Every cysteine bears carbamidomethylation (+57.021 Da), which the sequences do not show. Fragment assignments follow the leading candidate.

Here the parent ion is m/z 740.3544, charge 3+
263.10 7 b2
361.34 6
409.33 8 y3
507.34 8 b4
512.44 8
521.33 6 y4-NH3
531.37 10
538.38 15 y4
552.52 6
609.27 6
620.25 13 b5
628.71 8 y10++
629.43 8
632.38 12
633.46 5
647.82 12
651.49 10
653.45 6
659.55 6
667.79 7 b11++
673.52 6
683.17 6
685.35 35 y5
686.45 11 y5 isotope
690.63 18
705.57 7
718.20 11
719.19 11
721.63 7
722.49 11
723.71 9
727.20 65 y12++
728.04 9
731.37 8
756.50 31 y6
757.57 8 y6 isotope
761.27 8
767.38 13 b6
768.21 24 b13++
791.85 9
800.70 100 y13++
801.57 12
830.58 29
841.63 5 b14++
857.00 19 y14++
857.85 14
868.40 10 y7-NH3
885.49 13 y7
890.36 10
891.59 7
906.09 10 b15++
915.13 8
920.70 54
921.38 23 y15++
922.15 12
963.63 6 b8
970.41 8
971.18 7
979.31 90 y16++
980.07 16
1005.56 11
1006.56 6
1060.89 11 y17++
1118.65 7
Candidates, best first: {"VYDEIFPVKNEEAFEYAR": 0.99}
Modified residues: none | Elemental formula: C103H147N23O32 | Theoretical neutral mass: 2218.0582 Da | Bonds covered: 12 of 17 | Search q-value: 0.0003 | Species: Bacillus subtilis | Measured neutral mass: 2218.041 Da

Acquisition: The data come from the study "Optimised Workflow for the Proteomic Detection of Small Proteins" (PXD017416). Sample source (organism): Bacillus subtilis subsp. subtilis str. 168. Sample conditions: strain: 168 trp+; material: cells (intracellular proteins); extract: Arg-C digest; method: LTQ Orbitrap Elite, CID. The spectra were recorded with CID fragmentation. MS2 resolution: low (0.5 m/z tolerance).